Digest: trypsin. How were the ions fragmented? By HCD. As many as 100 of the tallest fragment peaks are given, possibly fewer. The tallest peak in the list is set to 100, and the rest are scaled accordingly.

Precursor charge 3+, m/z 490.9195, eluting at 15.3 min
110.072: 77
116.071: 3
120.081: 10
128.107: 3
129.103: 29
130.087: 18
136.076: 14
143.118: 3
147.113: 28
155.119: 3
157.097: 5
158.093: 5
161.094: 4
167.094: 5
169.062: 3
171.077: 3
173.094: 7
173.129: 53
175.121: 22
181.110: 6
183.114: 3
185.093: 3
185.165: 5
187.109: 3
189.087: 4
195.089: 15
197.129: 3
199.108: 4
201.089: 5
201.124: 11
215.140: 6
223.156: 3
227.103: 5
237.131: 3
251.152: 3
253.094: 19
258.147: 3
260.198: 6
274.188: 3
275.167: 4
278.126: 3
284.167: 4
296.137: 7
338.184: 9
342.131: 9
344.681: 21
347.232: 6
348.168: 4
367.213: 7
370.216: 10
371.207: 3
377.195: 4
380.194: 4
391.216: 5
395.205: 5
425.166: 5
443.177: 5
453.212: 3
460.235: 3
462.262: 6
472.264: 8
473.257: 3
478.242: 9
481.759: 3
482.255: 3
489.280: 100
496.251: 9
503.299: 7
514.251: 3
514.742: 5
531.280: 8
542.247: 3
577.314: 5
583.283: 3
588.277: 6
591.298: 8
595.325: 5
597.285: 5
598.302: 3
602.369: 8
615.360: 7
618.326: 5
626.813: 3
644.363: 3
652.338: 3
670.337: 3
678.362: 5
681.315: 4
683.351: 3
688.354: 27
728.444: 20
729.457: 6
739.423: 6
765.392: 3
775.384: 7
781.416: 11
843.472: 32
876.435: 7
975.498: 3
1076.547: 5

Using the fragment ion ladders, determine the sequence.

Charge 3+ and m/z 490.9195 put the neutral mass of the precursor at 1469.737 Da.

Here is the y series, read from the C-terminus and starting from water plus a proton (19.018):
y1 147.113: +128.095 = K
y3 347.232: +200.119 = a gap that may be L/I + S, or T + V (this step gives no order)
y4 462.262: +115.030 = D
y5 591.298: +129.036 = E
y6 688.354: +97.056 = P
y7 775.384: +87.030 = S
y8 876.435: +101.051 = T
y9 975.498: +99.063 = V
y10 1076.547: +101.049 = T
Subtracting the last y ion from MH+: 394.20 = an unresolved gap

b series from the N-terminal end, starting value H+ (1.007):
b2 201.124: +200.117 = a gap that may be L/I + S, or T + V (this step gives no order)
b3 258.147: +57.023 = G
b4 395.205: +137.058 = H
b5 496.251: +101.046 = T
b6 595.325: +99.074 = V

These singly charged ions give only part of the sequence: [200.117 Da]GHTVTSPED[200.119 Da]K.

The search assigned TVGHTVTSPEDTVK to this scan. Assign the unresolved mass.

200.117 Da is TV, whose residues add up to 200.116.
200.119 Da is TV, whose residues add up to 200.116.
The peptide's calculated mass is 1469.736 Da.

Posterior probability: 99%
Explained peaks: 110.072 [imm. H], 129.103 [y(1)-H2O], 130.087 [y(1)-NH3], 147.113 [y(1)], 173.129 [a(2)], 183.114 [b(2)-H2O], 201.124 [b(2)], 258.147 [b(3)], 278.126 [int(GHT-H2O)], 296.137 [int(GHT)], 338.184 [int(HTV)], 342.131 [int(PED)], 344.681 [y(6)++], 347.232 [y(3)], 367.213 [a(4)], 377.195 [b(4)-H2O], 395.205 [b(4)], 443.177 [int(PEDT)], 462.262 [y(4)], 478.242 [b(5)-H2O], 496.251 [b(5)], 542.247 [int(PEDTV)], 577.314 [b(6)-H2O], 591.298 [y(5)], 595.325 [b(6)], 598.302 [y(11)-H2O++], 626.813 [y(12)-H2O++], 670.337 [y(6)-H2O], 678.362 [b(7)-H2O], 688.354 [y(6)], 765.392 [b(8)-H2O], 775.384 [y(7)], 876.435 [y(8)], 975.498 [y(9)], 1076.547 [y(10)]